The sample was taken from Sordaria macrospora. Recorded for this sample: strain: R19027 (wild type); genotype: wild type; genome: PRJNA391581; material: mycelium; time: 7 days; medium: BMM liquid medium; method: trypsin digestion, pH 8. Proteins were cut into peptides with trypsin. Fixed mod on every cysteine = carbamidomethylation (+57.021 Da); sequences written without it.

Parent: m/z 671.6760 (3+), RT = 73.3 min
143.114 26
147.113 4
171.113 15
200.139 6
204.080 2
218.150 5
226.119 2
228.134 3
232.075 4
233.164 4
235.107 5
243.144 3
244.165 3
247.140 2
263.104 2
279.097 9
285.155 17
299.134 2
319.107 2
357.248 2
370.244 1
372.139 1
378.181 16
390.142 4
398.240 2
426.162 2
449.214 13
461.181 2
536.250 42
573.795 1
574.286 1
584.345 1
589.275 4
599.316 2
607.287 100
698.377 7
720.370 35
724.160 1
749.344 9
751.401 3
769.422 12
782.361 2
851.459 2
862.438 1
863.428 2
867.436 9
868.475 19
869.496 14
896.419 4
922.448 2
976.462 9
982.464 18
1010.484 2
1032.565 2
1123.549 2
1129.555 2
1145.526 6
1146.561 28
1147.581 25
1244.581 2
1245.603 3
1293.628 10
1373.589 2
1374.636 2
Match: AVNINKEVYDFLASACAK, probability 99%
Mods: only the fixed ones | Chemical formula: C89H141N23O28S | Calculated monoisotopic mass: 2012.0037 Da | Precursor error: +1.2 ppm | Bond coverage: 14 of 17 | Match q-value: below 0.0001 | Observed mass: 2012.006 Da
Annotation: y1 (147.11); y2 (218.15); y3 (378.18); y4 (449.21); y5 (536.25); y6 (607.29); y7 (720.37); y8 (867.44); y9 (982.46); y10 (1145.53); y11 (1244.58); b2 (171.11); b3 (285.16); b4 (398.24); b7 (769.42); b8 (868.48); b10++ (573.80); b11 (1293.63); y2-H2O (200.14); y6-H2O (589.28); b7-H2O (751.40); b8-NH3 (851.46); b10-NH3 (1129.56); a4 (370.24); int(AC-CO) (204.08); int(NI) (228.13); int(AC) (232.08); int(DF-CO) (235.11); int(NK) (243.14); int(DF) (263.10); int(YD) (279.10); int(SAC) (319.11); int(ASAC) (390.14)